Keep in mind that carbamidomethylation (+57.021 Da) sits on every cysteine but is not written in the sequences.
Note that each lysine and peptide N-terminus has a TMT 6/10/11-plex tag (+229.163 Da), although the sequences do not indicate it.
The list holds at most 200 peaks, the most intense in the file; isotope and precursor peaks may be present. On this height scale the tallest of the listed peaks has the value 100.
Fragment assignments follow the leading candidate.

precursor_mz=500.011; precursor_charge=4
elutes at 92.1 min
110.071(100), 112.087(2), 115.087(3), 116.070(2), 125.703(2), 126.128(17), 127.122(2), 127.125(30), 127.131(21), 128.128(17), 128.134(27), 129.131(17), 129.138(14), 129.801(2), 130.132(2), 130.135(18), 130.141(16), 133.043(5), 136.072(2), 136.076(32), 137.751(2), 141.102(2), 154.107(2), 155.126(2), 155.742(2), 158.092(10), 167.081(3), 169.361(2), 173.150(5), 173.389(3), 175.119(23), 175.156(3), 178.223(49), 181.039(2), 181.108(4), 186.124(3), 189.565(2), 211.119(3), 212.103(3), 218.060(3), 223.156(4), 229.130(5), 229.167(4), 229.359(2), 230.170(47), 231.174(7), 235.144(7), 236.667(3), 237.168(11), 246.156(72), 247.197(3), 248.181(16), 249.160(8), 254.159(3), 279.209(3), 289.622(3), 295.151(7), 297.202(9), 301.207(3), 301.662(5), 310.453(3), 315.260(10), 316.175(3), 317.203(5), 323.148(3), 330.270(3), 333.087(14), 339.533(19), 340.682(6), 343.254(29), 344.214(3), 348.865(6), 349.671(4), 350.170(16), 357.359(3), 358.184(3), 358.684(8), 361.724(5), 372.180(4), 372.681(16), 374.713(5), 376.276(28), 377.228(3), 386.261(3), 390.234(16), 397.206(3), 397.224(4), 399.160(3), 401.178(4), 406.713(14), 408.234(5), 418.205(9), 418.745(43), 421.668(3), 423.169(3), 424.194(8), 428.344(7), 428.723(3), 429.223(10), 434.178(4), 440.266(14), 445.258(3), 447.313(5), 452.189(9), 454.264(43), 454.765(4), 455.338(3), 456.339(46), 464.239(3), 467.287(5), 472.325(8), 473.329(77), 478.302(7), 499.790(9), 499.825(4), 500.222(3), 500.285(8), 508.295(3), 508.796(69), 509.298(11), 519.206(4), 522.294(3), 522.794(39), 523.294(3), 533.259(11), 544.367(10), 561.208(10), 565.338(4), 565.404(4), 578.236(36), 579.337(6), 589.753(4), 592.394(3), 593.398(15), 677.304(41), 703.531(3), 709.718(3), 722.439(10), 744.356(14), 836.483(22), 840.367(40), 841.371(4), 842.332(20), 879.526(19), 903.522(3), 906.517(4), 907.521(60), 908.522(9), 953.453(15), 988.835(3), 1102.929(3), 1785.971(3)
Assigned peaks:
175.12	y1
246.16	y2
418.21	y4
578.24	y5
289.62	y5^2
677.30	y6
840.37	y7
953.45	y8
343.25	b1
456.34	b2
593.40	b3
297.20	b3^2
722.44	b4
361.72	b4^2
390.23	b5^2
836.48	b6
418.75	b6^2
907.52	b7
454.26	b7^2
522.79	b8^2
348.87	b8^3
579.34	b9^2
158.09	y1-NH3
229.13	y2-NH3
401.18	y4-NH3
561.21	y5-NH3
445.26	b7-H2O^2
315.26	a1
428.34	a2
565.40	a3
879.53	a7
218.06	internal CG
323.15	internal GGAH
333.09	internal CGD
423.17	internal YVC
110.07	Imm-H
112.09	Imm-R-NH3
133.04	Imm-C(cam)
136.08	Imm-Y
230.17	intact tag
126.13	reporter
127.12	reporter
127.13	reporter
127.13	reporter
128.13	reporter
128.13	reporter
129.13	reporter
129.14	reporter
130.13	reporter
130.14	reporter
130.14	reporter
231.17	intact tag iso1
454.77	b7^2 iso1
523.29	b8^2 iso1
841.37	y7 iso1
908.52	b7 iso1
Potential peptides:
- LIHEGGAHIYVCGDAR (prob. 99%)
PTMs: only the fixed ones
Formula: C84[13C]4H138N25[15N]O25S
Theoretical neutral mass: 1996.0152 Da
Matched intensity: 60%
Protein: NADPH--cytochrome P450 reductase (Por, P37040)
Location: 619-634

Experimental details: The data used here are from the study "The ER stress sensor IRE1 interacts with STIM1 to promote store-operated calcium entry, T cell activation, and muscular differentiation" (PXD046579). The analysed material came from Mus musculus. Sample details: strain: mouse embryonic fibroblasts; material: cells; medium: 25 mM glucose medium; extract: Fe-NTA phosphopeptide enrichment; mixed genotypes: IRE1 knockout and IRE1 knockout with IRE1-HA re-expression. The digestion used trypsin. Spectra were acquired by HCD fragmentation; the instrument was Orbitrap Fusion Lumos.